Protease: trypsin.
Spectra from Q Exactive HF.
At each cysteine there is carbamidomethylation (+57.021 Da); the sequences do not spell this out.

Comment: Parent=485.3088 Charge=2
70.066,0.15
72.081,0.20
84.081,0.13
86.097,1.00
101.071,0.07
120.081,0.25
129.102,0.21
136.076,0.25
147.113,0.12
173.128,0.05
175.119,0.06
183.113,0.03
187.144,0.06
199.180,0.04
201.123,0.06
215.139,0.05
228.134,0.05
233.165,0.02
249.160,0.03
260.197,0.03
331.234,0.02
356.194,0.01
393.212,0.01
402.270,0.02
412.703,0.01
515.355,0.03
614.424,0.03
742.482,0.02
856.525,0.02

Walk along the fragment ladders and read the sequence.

The 2+ precursor at m/z 485.3088 corresponds to a neutral mass of 968.603 Da.

y ions in order from the C-terminus, measured from water plus a proton (19.018):
y1 147.113: +128.095 = K
y2 260.197: +113.084 = L/I
y3 331.234: +71.037 = A
y4 402.270: +71.036 = A
y5 515.355: +113.085 = L/I
y6 614.424: +99.069 = V
y7 742.482: +128.058 = Q
y8 856.525: +114.043 = N
Step from the last y ion to MH+: 113.09 = L/I

The b series goes from the N-terminus, and its starting value is a proton (1.007):
b2 228.134: +227.127 = a mass that would fit A + R, or L/I + N, or Q + V
b3 356.194: +128.060 = Q

Spectrum assigned to INQVLAALK (calc. 968.602 Da). The mass differences alone cannot distinguish L from I.

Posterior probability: 0.99
Matched peaks: [(86.097, "imm. L/I"), (129.102, "y1-H2O+"), (72.081, "imm. V"), (84.081, "imm. K-NH3"), (147.113, "y1+"), (101.071, "imm. Q"), (228.134, "b2+"), (515.355, "y5+"), (260.197, "y2+"), (614.424, "y6+"), (402.270, "y4+"), (742.482, "y7+"), (331.234, "y3+"), (856.525, "y8+"), (356.194, "b3+")]